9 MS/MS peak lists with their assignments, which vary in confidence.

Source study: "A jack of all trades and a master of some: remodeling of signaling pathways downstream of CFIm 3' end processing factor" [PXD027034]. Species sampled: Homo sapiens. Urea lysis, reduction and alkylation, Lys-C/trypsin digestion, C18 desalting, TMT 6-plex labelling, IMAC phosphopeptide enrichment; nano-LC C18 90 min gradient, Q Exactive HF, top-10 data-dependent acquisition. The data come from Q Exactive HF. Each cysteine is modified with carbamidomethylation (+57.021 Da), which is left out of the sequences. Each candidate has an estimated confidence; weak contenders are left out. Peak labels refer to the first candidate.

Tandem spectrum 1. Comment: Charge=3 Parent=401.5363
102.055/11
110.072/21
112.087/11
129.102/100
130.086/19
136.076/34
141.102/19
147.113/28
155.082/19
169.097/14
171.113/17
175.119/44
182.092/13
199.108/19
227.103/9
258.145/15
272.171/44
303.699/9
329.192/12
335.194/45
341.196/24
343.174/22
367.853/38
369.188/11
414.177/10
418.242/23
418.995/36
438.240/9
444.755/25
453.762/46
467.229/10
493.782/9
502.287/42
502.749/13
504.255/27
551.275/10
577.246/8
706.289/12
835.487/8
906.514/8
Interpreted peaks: -
Suggested sequence: no confident match

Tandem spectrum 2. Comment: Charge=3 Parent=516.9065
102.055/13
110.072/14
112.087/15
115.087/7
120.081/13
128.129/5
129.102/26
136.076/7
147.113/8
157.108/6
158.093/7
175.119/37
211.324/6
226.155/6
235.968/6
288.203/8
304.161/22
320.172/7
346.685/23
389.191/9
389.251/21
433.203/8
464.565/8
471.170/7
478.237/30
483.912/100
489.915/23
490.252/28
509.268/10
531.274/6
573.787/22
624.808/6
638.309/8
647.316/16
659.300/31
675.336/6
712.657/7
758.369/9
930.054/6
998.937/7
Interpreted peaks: -
Suggested sequence: none found

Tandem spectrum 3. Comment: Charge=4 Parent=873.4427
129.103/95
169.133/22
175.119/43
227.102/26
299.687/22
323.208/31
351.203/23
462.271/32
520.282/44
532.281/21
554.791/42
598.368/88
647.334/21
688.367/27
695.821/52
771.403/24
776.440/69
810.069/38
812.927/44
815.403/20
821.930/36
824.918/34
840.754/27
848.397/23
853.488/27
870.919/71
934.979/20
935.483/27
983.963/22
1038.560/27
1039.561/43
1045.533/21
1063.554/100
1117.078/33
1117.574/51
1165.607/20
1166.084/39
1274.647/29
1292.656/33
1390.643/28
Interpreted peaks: -
Suggested sequence: no confident match

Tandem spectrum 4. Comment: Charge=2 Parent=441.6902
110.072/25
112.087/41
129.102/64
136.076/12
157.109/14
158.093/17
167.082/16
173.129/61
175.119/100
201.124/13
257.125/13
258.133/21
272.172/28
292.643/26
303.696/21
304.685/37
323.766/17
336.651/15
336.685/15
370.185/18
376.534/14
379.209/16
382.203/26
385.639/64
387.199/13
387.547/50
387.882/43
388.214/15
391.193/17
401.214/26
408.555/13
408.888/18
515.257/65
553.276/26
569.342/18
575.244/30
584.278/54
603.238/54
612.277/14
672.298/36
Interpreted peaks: -
Suggested sequence: none found

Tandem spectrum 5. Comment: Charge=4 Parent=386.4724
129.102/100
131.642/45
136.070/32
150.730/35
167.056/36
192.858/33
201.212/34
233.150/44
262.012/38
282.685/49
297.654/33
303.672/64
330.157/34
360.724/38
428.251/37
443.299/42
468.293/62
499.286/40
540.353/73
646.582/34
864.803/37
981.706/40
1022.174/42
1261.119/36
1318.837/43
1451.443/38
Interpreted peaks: -
Suggested sequence: not identified

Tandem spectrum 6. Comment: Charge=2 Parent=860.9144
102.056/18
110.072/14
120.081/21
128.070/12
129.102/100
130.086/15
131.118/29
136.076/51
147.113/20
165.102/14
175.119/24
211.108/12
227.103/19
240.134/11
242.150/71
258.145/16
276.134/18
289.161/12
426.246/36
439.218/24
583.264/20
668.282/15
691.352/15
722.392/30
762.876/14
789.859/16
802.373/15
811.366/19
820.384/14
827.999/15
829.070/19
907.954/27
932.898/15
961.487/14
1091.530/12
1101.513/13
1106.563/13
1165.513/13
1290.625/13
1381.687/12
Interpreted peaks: -
Suggested sequence: not identified

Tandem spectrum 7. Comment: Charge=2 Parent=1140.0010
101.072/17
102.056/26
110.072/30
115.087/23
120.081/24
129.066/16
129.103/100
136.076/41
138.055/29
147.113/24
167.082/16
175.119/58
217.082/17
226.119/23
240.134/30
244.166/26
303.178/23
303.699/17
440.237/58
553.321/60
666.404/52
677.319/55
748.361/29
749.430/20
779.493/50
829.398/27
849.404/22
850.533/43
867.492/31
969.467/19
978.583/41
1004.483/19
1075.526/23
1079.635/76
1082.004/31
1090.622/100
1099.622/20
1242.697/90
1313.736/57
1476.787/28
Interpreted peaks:
  175.119 y1+
  303.178 y2+
  440.237 y3+
  553.321 y4+
  666.404 y5+
  779.493 y6+
  850.533 y7+
  978.583 y8+
  1079.635 y9+
  1242.697 y10+
  1313.736 y11+
  1476.787 y12+
  969.467 y17++
  101.072 Imm-Q
  110.072 Imm-H
  136.076 Imm-Y
Suggested sequence: SSS[Phospho]SGSDDYAYTQALLLHQR
ID confidence: 0.35
Close rivals: SS[Phospho]SSGSDDYAYTQALLLHQR 0.25; S[Phospho]SSSGSDDYAYTQALLLHQR 0.25; SSSS[Phospho]GSDDYAYTQALLLHQR 0.05

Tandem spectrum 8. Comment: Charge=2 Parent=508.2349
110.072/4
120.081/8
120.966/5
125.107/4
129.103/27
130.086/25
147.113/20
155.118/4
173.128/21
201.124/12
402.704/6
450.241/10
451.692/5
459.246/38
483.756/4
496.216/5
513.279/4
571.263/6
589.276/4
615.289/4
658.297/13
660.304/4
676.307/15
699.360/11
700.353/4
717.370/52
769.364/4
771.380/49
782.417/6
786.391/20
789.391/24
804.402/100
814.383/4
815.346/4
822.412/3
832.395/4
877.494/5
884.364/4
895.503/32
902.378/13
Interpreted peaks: -
Suggested sequence: unassigned

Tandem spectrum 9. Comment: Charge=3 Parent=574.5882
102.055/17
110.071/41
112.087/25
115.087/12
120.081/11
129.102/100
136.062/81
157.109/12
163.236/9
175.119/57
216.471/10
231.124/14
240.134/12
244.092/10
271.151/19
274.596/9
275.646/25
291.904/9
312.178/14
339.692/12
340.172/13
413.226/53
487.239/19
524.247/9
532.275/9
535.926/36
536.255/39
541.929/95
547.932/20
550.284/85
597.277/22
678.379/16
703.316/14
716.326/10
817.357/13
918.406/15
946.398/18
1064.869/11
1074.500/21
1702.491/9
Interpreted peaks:
  175.119 y1+
  312.178 y2+
  413.226 y3+
  550.284 y4+
  275.646 y4++
  678.379 y5+
  339.692 y5++
  271.151 b2+
  157.109 y1-H2O+
  532.275 y4-H2O+
  340.172 b3-H3PO4+
  487.239 b4-H3PO4+
  703.316 b6-H3PO4+
  817.357 b7-H3PO4+
  946.398 b8-H3PO4+
  1074.500 b9-H3PO4+
  541.929 prec-H3PO4+++
  244.092 int. EN
  102.055 Imm-E
  110.071 Imm-H
  112.087 Imm-R-NH3
  120.081 Imm-F
Suggested sequence: RNS[Phospho]FSENEKHTHR
ID confidence: 0.90
Close rivals: RNSFS[Phospho]ENEKHTHR 0.05
Chemical formula: C67H105N26O26P; Mass error: -0.2 ppm; Order not shown by the fragments: R1-N2, S3-E8